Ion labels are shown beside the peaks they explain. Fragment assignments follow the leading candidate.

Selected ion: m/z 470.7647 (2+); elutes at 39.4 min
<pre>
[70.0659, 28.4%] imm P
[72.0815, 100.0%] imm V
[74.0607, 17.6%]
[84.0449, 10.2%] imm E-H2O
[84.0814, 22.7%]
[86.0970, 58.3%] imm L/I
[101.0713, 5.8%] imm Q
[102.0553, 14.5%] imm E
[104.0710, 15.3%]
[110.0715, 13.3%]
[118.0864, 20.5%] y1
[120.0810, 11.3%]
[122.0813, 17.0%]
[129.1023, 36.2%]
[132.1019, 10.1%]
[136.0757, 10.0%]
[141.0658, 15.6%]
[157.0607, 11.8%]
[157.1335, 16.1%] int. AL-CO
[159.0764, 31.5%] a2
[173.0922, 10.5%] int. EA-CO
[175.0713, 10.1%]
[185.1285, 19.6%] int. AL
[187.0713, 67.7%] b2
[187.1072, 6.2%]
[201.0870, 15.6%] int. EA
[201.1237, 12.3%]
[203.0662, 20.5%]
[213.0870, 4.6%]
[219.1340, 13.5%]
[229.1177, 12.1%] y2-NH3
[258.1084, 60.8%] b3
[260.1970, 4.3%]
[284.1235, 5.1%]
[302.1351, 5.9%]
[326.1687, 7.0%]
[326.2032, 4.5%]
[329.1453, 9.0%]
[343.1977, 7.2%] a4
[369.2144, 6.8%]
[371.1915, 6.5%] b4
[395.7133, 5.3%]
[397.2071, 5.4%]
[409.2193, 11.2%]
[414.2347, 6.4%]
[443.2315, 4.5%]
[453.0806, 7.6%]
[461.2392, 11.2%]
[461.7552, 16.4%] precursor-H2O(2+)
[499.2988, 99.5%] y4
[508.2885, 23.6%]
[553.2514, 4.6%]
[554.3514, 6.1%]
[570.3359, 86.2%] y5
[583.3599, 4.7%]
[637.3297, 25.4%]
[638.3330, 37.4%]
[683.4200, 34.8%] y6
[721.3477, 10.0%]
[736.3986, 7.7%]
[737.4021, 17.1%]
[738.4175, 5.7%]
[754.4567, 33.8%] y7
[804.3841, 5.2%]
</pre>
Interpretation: GEALAPRQV - confident
Mods: none
Formula: C40H69N13O13
Monoisotopic mass: 939.5138 Da
Error: +1.1 ppm
Intensity explained: 61%
Backbone bonds with an ion: 5 of 8
Species: Homo sapiens

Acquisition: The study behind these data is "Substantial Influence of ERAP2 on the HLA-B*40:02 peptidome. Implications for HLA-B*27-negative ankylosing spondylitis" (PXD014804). In terms of species, the sample is from Homo sapiens. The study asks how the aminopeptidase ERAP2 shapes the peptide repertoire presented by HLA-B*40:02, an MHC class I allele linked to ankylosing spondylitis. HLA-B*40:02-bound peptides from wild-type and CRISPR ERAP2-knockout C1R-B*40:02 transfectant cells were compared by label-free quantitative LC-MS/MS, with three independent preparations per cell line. HLA class I peptides immunopurified from 1x10^9 cells with W6/32 antibody, eluted with 1% TFA, 5 kDa filtered; Reprosil C18-Aqua capillary column, 180 min 7-40% acetonitrile gradient, Q Exactive Plus data-dependent MS/MS. Experimental condition: strain: HMy2.C1R transfected with HLA-B*40:02; material: B lymphoblastoid cells; extract: HLA class I-bound peptides (W6/32 immunoaffinity, acid elution). Take into account that no protease digestion was applied to these peptides. Fragmented using HCD.